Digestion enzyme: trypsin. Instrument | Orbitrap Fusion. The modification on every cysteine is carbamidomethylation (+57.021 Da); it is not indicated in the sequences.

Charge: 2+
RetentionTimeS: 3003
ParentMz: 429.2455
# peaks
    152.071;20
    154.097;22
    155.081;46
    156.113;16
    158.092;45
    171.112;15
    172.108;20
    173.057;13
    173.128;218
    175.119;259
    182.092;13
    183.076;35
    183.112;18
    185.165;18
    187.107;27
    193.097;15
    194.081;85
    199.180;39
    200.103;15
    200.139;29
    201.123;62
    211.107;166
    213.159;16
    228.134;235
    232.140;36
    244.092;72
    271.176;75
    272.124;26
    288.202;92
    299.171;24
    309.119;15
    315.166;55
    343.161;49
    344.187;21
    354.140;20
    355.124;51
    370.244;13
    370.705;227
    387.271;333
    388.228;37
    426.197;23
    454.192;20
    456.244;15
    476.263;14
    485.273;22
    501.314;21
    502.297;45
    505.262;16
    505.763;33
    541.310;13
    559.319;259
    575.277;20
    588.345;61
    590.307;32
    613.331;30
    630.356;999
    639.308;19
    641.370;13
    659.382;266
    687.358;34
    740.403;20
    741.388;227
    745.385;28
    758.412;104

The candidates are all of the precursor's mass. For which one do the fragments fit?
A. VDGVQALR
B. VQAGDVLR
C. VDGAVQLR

B fits best. The counts of b and y ions that match are 4 for A, 9 for B and 5 for C.

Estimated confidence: very strong
Assigned peaks:
mz,ion
158.092,y1-NH3
172.108,internal QA-CO
173.057,internal GD
175.119,y1
185.165,internal VL-CO
200.103,internal QA
200.139,a2
211.107,b2-NH3
213.159,internal VL
228.134,b2
244.092,internal AGD
271.176,a3
272.124,internal GDV
288.202,y2
299.171,b3
343.161,internal AGDV
370.244,y3-NH3
370.705,y7-H2O^2
387.271,y3
454.192,b5-NH3
485.273,y4-NH3
502.297,y4
541.310,y5-H2O
559.319,y5
613.331,y6-NH3
630.356,y6
740.403,y7-H2O
741.388,y7-NH3
758.412,y7